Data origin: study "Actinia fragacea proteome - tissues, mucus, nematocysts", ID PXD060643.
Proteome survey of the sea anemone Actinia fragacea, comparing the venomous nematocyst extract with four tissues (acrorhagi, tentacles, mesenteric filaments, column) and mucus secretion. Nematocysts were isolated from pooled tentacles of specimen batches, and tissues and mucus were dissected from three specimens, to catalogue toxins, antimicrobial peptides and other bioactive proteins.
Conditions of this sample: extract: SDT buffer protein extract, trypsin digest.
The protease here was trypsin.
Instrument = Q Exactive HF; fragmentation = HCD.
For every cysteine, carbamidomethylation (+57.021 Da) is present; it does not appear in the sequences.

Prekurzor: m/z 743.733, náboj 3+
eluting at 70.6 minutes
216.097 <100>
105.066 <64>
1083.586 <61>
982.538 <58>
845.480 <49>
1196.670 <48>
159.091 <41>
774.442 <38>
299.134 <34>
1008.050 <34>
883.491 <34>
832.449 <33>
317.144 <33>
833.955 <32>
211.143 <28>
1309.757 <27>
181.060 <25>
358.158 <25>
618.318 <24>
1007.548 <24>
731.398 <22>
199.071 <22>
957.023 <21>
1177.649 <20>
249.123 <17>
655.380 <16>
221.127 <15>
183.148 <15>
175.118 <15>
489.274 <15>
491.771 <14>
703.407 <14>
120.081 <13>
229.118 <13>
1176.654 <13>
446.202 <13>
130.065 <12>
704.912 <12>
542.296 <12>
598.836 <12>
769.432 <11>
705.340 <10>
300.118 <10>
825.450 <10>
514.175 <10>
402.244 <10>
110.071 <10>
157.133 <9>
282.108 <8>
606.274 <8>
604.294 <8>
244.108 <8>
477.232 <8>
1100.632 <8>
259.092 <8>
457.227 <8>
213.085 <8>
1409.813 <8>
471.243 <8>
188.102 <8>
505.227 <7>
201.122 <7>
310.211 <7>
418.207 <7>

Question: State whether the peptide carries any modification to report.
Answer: Modifications to report: none.

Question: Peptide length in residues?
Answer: 20 amino acid residues.

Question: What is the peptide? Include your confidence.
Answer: SQTFVEEVILTHAASTIINR
Conf.: very high

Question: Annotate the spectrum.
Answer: {"b2": 216.097, "y10": 1083.586, "y9": 982.538, "y8": 845.480, "y11": 1196.670, "y7": 774.442, "b3-H2O": 299.134, "y18^2+ 13C": 1008.050, "y16^2+": 883.491, "b3": 317.144, "y15^2+": 833.955, "y12": 1309.757, "VEE internal": 358.158, "y18^2+": 1007.548, "b2-NH3": 199.071, "y17^2+": 957.023, "TF internal": 249.123, "y12^2+": 655.380, "TF-CO internal": 221.127, "y1": 175.118, "y9^2+": 491.771, "y6": 703.407, "imm. F": 120.081, "VE internal": 229.118, "b4-H2O": 446.202, "y13^2+": 704.912, "y10^2+": 542.296, "y11^2+": 598.836, "y14^2+": 769.432, "b3-NH3": 300.118, "y15-NH3^2+": 825.450, "y3": 402.244, "imm. H": 110.071, "TFVE internal": 477.232, "EE internal": 259.092, "VEEV internal": 457.227, "EEVI internal": 471.243, "a2": 188.102, "FVEE internal": 505.227, "VE-CO internal": 201.122}

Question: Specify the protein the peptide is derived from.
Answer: F-actin-uncapping protein LRRC16A-like isoform X1 (LOC116297813, A0A6P8I388, Actinia tenebrosa), residues 820 to 839.

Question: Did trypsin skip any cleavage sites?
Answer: None.